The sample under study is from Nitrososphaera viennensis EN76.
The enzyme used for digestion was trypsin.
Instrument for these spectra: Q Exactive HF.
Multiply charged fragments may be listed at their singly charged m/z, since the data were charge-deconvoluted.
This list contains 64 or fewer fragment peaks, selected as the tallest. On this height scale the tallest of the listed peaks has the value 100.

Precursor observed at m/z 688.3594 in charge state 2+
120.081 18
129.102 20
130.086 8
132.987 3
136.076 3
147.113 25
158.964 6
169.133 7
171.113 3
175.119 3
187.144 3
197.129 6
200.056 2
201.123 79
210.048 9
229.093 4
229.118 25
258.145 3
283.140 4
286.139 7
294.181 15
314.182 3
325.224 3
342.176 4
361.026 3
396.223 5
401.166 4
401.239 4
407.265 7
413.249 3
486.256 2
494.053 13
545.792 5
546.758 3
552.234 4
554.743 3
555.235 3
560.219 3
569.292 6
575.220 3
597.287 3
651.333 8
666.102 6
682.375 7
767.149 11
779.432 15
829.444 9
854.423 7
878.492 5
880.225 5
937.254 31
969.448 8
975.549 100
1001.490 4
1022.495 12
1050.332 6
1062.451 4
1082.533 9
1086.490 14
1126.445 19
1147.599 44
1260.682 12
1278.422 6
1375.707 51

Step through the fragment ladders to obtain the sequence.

A precursor at m/z 688.3594 with charge 2+ means a neutral mass of 1374.704 Da.

y series (read from the C-terminus; start 19.018, water plus a proton):
y1 147.113: +128.095 = K
y2 294.181: +147.068 = F
y3 407.265: +113.084 = L/I
y5 651.333: +244.068 = a gap that may be D + E (this step gives no order)
y6 779.432: +128.099 = K
y7 878.492: +99.060 = V
y8 975.549: +97.057 = P
y10 1147.599: +172.050 = a gap that may be D + G (this step gives no order)
y11 1260.682: +113.083 = L/I
From the last y ion up to MH+: 115.03 = D

In the b series, reading runs from the N-terminus and begins at a proton (1.007):
b2 229.118: +228.111 = a gap that may be D + L/I, or E + V, or M + P (this step gives no order)
b3 286.139: +57.021 = G
b4 401.166: +115.027 = D
b6 597.287: +196.121 = a gap that may be P + V (this step gives no order)
b8 854.423: +257.136 = a gap that may be A + W, or E + K, or R + T (this step gives no order)
b9 969.448: +115.025 = D
b10 1082.533: +113.085 = L/I
Last b ion to MH+ minus water: 275.17 = a gap that may be F + K (this step gives no order)

b 854.423 plus y 651.333 differs from the neutral mass plus two protons by 129.04 = E

The peptide matched here is DIGDPVKEDIFK; its mass is calculated as 1374.703 Da. Caveat: nothing in these steps tells L from I.

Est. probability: 0.99
Fragment annotation:
m/z 120.081: Imm-F
m/z 129.102: y1-H2O+
m/z 130.086: y1-NH3+
m/z 147.113: y1+
m/z 169.133: internal PV-CO
m/z 171.113: internal IG
m/z 197.129: internal PV
m/z 201.123: a2+
m/z 229.118: b2+
m/z 258.145: a3+
m/z 286.139: b3+
m/z 294.181: y2+
m/z 325.224: internal PVK
m/z 401.166: b4+
m/z 407.265: y3+
m/z 486.256: internal KEDI
m/z 545.792: y9++
m/z 569.292: a6+
m/z 597.287: b6+
m/z 651.333: y5+
m/z 682.375: internal PVKEDI
m/z 779.432: y6+
m/z 854.423: b8+
m/z 878.492: y7+
m/z 969.448: b9+
m/z 975.549: y8+
m/z 1082.533: b10+
m/z 1147.599: y10+
m/z 1260.682: y11+
m/z 1375.707: parent+